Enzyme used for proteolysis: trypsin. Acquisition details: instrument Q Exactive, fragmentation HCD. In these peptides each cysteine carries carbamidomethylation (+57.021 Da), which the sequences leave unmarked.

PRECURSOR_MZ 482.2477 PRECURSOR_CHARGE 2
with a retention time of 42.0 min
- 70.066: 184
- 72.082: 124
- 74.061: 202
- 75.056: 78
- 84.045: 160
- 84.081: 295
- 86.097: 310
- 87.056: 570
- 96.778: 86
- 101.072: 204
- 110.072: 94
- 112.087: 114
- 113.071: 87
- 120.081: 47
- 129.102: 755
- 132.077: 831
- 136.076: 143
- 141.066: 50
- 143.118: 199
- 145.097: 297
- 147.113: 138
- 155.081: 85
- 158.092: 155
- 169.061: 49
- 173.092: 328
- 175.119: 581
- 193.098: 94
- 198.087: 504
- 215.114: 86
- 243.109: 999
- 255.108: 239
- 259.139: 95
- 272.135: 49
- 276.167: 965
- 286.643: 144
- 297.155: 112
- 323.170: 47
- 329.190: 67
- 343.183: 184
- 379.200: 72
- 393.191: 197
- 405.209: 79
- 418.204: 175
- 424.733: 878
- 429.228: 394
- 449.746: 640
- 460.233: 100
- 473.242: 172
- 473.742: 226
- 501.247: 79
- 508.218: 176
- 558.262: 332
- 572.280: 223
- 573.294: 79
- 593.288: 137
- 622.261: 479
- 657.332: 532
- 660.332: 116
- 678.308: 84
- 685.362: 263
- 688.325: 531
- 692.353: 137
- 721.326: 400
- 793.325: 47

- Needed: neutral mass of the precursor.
  Evaluating 2 × (m/z − 1.00728) gives 962.481 Da.

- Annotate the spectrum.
  175.119  y1
276.167  y2
405.209  y3
593.288  y5
692.353  y6
424.733  y7++
272.135  b2
688.325  b6
158.092  y1-NH3
259.139  y2-NH3
255.108  b2-NH3
660.332  a6
473.242  p-H2O++
72.082  immonium V
74.061  immonium T
84.045  immonium E-H2O
112.087  immonium R-NH3

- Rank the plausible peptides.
  #1 DRVTSETR | 99%

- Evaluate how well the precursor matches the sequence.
  The m/z should be 482.2463 in theory, so the error is +2.8 ppm.